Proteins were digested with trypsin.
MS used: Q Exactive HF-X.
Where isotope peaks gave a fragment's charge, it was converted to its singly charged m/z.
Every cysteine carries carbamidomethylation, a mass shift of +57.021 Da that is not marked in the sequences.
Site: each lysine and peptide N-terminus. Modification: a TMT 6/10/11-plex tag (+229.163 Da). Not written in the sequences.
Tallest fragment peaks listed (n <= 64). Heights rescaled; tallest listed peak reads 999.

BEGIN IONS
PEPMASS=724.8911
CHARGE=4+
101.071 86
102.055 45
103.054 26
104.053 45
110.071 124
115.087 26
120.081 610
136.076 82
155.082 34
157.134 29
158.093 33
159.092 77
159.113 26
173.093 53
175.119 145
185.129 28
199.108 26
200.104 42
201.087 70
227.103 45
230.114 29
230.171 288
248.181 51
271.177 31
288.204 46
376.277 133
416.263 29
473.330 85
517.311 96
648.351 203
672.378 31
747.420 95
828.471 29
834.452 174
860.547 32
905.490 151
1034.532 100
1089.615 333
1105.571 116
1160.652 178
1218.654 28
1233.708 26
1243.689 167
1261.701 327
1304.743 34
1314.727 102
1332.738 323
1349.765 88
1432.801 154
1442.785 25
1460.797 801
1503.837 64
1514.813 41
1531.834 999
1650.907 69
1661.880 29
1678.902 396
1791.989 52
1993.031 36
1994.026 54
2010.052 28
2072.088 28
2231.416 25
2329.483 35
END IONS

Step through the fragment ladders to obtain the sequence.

At charge 4+, a precursor m/z of 724.8911 gives a neutral mass of 2895.535 Da.

y series | from C-terminus | start H2O + H+ (19.018):
y1 175.119: +156.101 = R
y2 288.204: +113.085 = L/I
y3 416.263: +128.059 = Q
y4 517.311: +101.048 = T
y5 648.351: +131.040 = M
y6 747.420: +99.069 = V
y7 834.452: +87.032 = S
y8 905.490: +71.038 = A
y9 1034.532: +129.042 = E
y10 1105.571: +71.039 = A
y11 1218.654: +113.083 = L/I
Subtracting the last y ion from MH+: 1677.89 = a stretch that the mass alone does not identify

Starting from a proton (1.007), the b series reads from the N-terminus:
b(n) 860.547: +859.540 = a stretch that the mass alone does not identify
b(n) 1089.615: +229.068 = maybe D + N; order not shown
b(n) 1160.652: +71.037 = A
b(n) 1261.701: +101.049 = T
b(n) 1332.738: +71.037 = A
b(n) 1460.797: +128.059 = Q
b(n) 1531.834: +71.037 = A
b(n) 1678.902: +147.068 = F
b(n) 1791.989: +113.087 = L/I

Partial sequence: {859.540}{229.068}ATAQAFLAEASVMTQLR. I and L are not distinguished.

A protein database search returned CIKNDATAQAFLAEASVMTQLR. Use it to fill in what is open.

(+229.16)-C(+57.02)IK(+229.16) weighs 859.536, for the gap of 859.540.
ND weighs 229.070, for the gap of 229.068.
Its calculated mass is 2895.535 Da, and the precursor gives 2895.535.

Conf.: 99%
Fragment assignments: 175.119 [y1+], 288.204 [y2+], 416.263 [y3+], 517.311 [y4+], 648.351 [y5+], 747.420 [y6+], 834.452 [y7+], 905.490 [y8+], 1034.532 [y9+], 1105.571 [y10+], 1218.654 [y11+], 860.547 [b3+], 1089.615 [b5+], 1160.652 [b6+], 1261.701 [b7+], 1332.738 [b8+], 1460.797 [b9+], 1531.834 [b10+], 1678.902 [b11+], 1791.989 [b12+], 158.093 [y1-NH3+], 271.177 [y2-NH3+], 1243.689 [b7-H2O+], 1314.727 [b8-H2O+], 1442.785 [b9-H2O+], 1514.813 [b10-NH3+], 1661.880 [b11-NH3+], 1233.708 [a7+], 1304.743 [a8+], 1432.801 [a9+], 1503.837 [a10+], 1650.907 [a11+], 155.082 [AT-H2O internal], 157.134 [LA-CO internal], 173.093 [AT internal], 185.129 [LA internal], 200.104 [AQ internal], 201.087 [AE internal], 230.114 [TQ internal], 101.071 [immonium Q], 102.055 [immonium E], 104.053 [immonium M], 120.081 [immonium F], 230.171 [intact tag]